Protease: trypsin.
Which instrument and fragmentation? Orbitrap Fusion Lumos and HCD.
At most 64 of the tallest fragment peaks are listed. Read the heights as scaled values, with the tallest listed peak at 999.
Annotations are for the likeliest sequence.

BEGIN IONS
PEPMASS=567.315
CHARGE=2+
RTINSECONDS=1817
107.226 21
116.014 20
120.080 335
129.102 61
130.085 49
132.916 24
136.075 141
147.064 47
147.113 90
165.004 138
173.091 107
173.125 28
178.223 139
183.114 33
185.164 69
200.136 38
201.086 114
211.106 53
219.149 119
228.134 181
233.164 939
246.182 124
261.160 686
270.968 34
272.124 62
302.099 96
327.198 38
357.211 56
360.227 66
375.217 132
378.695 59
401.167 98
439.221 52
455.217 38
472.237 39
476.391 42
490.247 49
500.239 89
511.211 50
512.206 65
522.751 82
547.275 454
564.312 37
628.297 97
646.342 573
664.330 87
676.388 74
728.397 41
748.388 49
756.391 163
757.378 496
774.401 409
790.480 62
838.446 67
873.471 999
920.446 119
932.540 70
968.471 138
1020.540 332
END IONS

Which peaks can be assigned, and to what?
  120.080 imm(F)
  129.102 y1-H2O+
  130.085 y1-NH3+
  147.113 y1+
  228.134 int. VQ
  233.164 a2+
  246.182 y2+
  261.160 b2+
  272.124 int. VGD
  302.099 int. GDE
  357.211 y3-H2O+
  360.227 b3+
  375.217 y3+
  378.695 y7-H2O++
  401.167 int. VGDE
  472.237 y4-H2O+
  490.247 y4+
  547.275 y5+
  646.342 y6+
  756.391 y7-H2O+
  757.378 y7-NH3+
  774.401 y7+
  873.471 y8+
  1020.540 y9+

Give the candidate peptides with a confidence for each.
IFVQVGDEVK (high)

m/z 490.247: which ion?
For m/z 490.247, the assignment is y4+: the last 4 residues (DEVK), charge 1+.

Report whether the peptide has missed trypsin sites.
None present.

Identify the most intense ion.
The m/z 873.471 peak is y8+, meaning the last 8 residues (VQVGDEVK), charge 1+.